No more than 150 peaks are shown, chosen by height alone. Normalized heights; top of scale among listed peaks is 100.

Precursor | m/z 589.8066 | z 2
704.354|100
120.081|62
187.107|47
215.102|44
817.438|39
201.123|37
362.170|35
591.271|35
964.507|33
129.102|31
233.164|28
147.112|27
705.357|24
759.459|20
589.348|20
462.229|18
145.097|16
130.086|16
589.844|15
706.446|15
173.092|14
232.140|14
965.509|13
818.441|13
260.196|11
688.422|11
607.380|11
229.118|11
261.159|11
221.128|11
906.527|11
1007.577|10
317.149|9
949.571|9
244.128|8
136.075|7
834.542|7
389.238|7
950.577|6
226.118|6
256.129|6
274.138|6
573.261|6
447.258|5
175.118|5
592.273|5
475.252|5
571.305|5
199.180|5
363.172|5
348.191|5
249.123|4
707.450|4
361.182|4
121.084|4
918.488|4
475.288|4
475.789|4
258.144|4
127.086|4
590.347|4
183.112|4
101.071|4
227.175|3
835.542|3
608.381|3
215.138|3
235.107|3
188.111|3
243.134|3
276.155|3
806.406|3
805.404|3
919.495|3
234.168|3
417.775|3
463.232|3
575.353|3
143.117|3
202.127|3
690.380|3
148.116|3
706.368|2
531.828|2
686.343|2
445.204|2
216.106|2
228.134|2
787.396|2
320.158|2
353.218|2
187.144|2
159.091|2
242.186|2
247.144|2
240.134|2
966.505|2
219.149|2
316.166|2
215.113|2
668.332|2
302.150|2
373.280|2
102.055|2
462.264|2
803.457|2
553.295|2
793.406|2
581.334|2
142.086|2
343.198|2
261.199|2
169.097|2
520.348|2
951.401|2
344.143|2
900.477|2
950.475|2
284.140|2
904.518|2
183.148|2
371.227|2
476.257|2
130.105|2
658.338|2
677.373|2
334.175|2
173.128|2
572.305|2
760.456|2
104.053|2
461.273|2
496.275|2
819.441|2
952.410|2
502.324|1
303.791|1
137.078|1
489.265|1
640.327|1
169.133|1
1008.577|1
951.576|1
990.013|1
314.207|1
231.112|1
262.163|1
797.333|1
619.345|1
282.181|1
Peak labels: 175.118 = y1 +R | 232.140 = y2 +G | 361.182 = y3 +E | 462.229 = y4 +T | 704.354 = y6 +LE | 817.438 = y7 +I | 964.507 = y8 +F | 215.102 = b2 +DV | 362.170 = b3 +F | 475.252 = b4 +I | 215.113 = y2-NH3 | 445.204 = y4-NH3 | 573.261 = y5-H2O | 686.343 = y6-H2O | 187.107 = a2 | 334.175 = a3 | 447.258 = a4 | 199.180 = int. IL-CO | 215.138 = int. LE-CO | 219.149 = int. VF-CO | 227.175 = int. IL | 233.164 = int. FI-CO | 243.134 = int. LE | 247.144 = int. VF | 261.159 = int. FI | 102.055 = imm E | 120.081 = imm F | 121.084 = imm F 13C | 188.111 = a2 13C | 216.106 = b2 13C | 234.168 = int. FI-CO 13C | 262.163 = int. FI 13C | 363.172 = b3 13C | 463.232 = y4 13C | 476.257 = b4 13C | 705.357 = y6 13C | 818.441 = y7 13C | 819.441 = y7 13C2 | 965.509 = y8 13C | 966.505 = y8 13C2
Peptide call: DVFILETEGR
Confidence: 99%
Chemical formula: C52H83N13O18
Calculated mass: 1177.5979 Da
Matched intensity: 49%
Cleavages seen: 7 of 9
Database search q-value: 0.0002
Residues the ladder does not order: D1-V2, L5-E6
Probably mixed in: TATFAVSILEK, 2+, precursor 590.34. Ions: 147.112 = y1 | 173.092 = b2 | 274.138 = b3 | 276.155 = y2 | 389.238 = y3 | 502.324 = y4 | 688.422 = y6 | 759.459 = y7 | 906.527 = y8 | 1007.577 = y9

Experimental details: Organism of origin: Actinia fragacea. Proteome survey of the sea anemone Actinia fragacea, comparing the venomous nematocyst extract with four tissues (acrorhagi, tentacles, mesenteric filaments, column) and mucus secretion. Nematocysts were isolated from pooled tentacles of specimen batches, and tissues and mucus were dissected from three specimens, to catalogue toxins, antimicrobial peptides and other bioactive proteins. Sample details: material: nematocysts; extract: SDT buffer protein extract, trypsin digest. The sample was digested using trypsin. Note that the instrument was Q Exactive HF.